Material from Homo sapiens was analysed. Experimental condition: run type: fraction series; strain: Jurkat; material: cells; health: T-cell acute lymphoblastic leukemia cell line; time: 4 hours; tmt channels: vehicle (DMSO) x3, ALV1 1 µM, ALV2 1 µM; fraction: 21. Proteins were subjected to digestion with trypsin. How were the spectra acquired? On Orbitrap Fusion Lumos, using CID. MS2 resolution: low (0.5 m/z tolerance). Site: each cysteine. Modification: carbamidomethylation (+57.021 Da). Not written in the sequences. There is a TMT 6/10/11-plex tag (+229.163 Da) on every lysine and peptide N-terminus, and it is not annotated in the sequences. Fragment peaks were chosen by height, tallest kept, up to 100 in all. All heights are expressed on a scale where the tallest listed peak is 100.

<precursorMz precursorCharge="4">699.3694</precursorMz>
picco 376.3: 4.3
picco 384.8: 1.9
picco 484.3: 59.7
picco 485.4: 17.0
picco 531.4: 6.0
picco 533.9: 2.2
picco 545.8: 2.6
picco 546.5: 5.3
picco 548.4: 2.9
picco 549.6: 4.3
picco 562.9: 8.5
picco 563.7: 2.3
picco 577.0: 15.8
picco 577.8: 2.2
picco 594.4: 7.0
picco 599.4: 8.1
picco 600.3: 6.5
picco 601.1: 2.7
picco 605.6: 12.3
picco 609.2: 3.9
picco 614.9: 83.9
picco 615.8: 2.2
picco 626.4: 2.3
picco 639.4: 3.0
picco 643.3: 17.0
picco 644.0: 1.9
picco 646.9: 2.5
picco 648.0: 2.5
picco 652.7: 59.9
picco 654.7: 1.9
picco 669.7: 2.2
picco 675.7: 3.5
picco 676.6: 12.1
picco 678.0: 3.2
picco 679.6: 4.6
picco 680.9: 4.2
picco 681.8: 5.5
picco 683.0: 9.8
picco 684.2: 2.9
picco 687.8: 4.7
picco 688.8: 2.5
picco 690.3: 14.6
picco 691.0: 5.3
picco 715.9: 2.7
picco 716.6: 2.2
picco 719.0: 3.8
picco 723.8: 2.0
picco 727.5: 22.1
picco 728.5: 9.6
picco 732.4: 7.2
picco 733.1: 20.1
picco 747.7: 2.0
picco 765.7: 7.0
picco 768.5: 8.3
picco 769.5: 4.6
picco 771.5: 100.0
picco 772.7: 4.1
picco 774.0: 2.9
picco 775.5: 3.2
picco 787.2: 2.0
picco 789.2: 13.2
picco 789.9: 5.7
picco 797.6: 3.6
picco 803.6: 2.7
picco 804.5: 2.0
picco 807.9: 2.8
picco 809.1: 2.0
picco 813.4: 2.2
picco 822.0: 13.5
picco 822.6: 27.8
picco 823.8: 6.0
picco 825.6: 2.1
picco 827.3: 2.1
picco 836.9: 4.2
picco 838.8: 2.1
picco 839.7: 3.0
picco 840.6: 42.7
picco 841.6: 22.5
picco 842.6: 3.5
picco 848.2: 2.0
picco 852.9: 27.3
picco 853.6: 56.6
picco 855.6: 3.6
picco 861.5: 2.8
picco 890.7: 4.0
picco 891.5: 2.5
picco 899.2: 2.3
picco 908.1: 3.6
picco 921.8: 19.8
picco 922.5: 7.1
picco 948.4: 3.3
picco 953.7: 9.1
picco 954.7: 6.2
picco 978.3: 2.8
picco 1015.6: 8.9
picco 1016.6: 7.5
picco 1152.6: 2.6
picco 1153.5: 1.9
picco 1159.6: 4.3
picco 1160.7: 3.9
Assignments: [(771.5, "b(17)^3"), (614.9, "b(13)^3"), (652.7, "b(14)^3"), (484.3, "y(4)"), (840.6, "y(7)"), (852.9, "b(12)^2"), (841.6, "y(7) M+1"), (727.5, "y(6)"), (921.8, "b(13)^2"), (485.4, "y(4) M+1"), (577.0, "b(7)^2"), (690.3, "b(15)^3"), (822.0, "y(14)^2"), (789.2, "b(11)^2"), (676.6, "y(17)^3"), (683.0, "b(9)^2"), (728.5, "y(6) M+1"), (953.7, "y(8)"), (1015.6, "b(6)"), (768.5, "b(4)"), (599.4, "y(5)"), (954.7, "y(8) M+1"), (769.5, "b(4) M+1"), (855.6, "b(5)"), (639.4, "b(3)"), (1152.6, "b(7)"), (1153.5, "b(7) M+1")]
Leading candidate: YFVESCHPDVIQHLLQDPVIR (prob. 0.99)
Modified residues: only the fixed ones
Monoisotopic mass: 2793.4475 Da
Matched intensity: 61%
Bond coverage: 13 of 20
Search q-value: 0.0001
Protein: General transcription and DNA repair factor IIH helicase/translocase subunit XPB (ERCC3, P19447)
Order not fixed by the main ion series: Y1-V3, P8-D9, V10-I11, P18-R21